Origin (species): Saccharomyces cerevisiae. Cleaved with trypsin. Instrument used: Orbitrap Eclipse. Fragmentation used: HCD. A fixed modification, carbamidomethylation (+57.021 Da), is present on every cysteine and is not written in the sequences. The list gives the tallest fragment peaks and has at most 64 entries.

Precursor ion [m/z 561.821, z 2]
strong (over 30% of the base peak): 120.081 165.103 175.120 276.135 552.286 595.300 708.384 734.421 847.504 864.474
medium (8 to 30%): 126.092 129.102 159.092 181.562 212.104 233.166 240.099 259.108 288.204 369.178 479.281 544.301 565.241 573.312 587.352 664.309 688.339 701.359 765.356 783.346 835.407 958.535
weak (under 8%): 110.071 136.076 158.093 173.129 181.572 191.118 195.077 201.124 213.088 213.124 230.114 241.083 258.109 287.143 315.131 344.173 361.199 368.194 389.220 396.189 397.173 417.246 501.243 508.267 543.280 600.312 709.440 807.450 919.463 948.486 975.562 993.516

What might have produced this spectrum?
FQIFK(ac)EIR
Confidence: confident

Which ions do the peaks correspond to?
120.08 = imm(F); 126.09 = imm(K(ac)-NH3); 158.09 = y1-NH3; 175.12 = y1; 259.11 = b2-NH3; 276.14 = b2; 288.20 = y2; 389.22 = b3; 417.25 = y3; 479.28 = y7-H2O^2+; 587.35 = y4; 734.42 = y5; 847.50 = y6; 958.54 = y7-NH3; 975.56 = y7

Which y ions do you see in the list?
y1, y2, y3, y4, y5, y6 and y7.

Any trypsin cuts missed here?
Zero.

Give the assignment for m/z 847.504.
That's y6 at m/z 847.504, in other words the last 6 residues (IFKEIR), charge 1+.

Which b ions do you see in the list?
b2 and b3.